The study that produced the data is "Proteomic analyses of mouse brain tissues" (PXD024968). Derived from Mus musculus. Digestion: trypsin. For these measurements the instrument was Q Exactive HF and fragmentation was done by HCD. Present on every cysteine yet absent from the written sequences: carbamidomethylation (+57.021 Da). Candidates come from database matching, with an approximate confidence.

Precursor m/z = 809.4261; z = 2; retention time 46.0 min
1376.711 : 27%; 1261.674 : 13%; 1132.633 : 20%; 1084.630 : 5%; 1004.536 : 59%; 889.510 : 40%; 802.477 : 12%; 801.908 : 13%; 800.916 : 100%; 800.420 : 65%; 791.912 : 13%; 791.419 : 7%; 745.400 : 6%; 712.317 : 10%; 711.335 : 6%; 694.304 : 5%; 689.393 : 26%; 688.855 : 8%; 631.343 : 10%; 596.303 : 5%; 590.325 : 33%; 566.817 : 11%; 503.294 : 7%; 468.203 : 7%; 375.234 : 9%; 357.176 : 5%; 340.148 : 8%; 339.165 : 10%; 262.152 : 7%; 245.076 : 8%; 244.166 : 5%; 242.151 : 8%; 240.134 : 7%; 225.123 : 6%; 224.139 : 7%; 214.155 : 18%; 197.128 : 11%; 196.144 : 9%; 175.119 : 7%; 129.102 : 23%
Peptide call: QLDEKDSLVSQLSR - almost certain
Modifications: none
Monoisotopic mass: 1616.8370 Da
Error: +0.4 ppm
Bonds covered: 13 of 13
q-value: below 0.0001
From protein: Myosin-1 (Myh1, Q5SX40)
Precursor neutral mass: 1616.838 Da
Labelled peaks:
1376.711 : 27% "y12"; 1261.674 : 13% "y11"; 1132.633 : 20% "y10"; 1084.630 : 5% "?"; 1004.536 : 59% "y9"; 889.510 : 40% "y8"; 802.477 : 12% "y7"; 801.908 : 13% "?"; 800.916 : 100% "parent-NH3^2+"; 800.420 : 65% "parent-H2O^2+"; 791.912 : 13% "?"; 791.419 : 7% "?"; 745.400 : 6% "y13^2+"; 712.317 : 10% "b6-NH3"; 711.335 : 6% "b6-H2O"; 694.304 : 5% "?"; 689.393 : 26% "y6"; 688.855 : 8% "y12^2+"; 631.343 : 10% "y11^2+"; 596.303 : 5% "b5-H2O"; 590.325 : 33% "y5"; 566.817 : 11% "y10^2+"; 503.294 : 7% "y4"; 468.203 : 7% "b4-H2O"; 375.234 : 9% "y3"; 357.176 : 5% "b3"; 340.148 : 8% "b3-NH3"; 339.165 : 10% "b3-H2O"; 262.152 : 7% "y2"; 245.076 : 8% "int. DE"; 244.166 : 5% "?"; 242.151 : 8% "b2"; 240.134 : 7% "?"; 225.123 : 6% "b2-NH3"; 224.139 : 7% "b2-H2O"; 214.155 : 18% "a2"; 197.128 : 11% "?"; 196.144 : 9% "?"; 175.119 : 7% "y1"; 129.102 : 23% "?"